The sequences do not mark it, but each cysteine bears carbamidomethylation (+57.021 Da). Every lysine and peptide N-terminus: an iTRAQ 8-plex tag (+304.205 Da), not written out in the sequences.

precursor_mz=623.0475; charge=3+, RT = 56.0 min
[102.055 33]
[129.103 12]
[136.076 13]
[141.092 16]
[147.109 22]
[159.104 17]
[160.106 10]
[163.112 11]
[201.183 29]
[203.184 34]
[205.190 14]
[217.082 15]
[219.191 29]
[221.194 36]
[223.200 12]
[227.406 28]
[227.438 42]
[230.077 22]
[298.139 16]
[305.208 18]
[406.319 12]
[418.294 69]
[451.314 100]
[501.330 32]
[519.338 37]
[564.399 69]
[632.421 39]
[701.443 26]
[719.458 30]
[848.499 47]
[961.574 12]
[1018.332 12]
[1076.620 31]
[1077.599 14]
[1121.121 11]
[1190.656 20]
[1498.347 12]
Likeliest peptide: LTLSELDNIIK
Estimated confidence: firm
Alternative assignments: none in contention
PTMs: only the fixed ones | Molecular formula: C70[13C]14H147N19[15N]2O25 | Theoretical neutral mass: 1866.1287 Da | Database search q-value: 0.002 | From protein: Laminin subunit alpha-4 (LAMA4, A0A452FAG1) | Protein positions: 546-556 | Stretches of unproven order: none
Labelled peaks: [(451.314, "y1"), (564.399, "y2"), (418.294, "b1"), (519.338, "b2"), (632.421, "b3"), (719.458, "b4"), (848.499, "b5"), (961.574, "b6"), (1076.620, "b7"), (1190.656, "b8"), (501.330, "b2-H2O"), (701.443, "b4-H2O"), (217.082, "internal SE"), (230.077, "internal DN"), (102.055, "imm. E")]

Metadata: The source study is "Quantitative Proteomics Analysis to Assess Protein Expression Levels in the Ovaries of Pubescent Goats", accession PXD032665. Derived from Capra hircus. Sample conditions: strain: Anhui white goat; material: ovary; itraq mix: prepubertal and pubertal ovaries. The peptides come from proteins digested with trypsin. The peptides were measured on Q Exactive HF.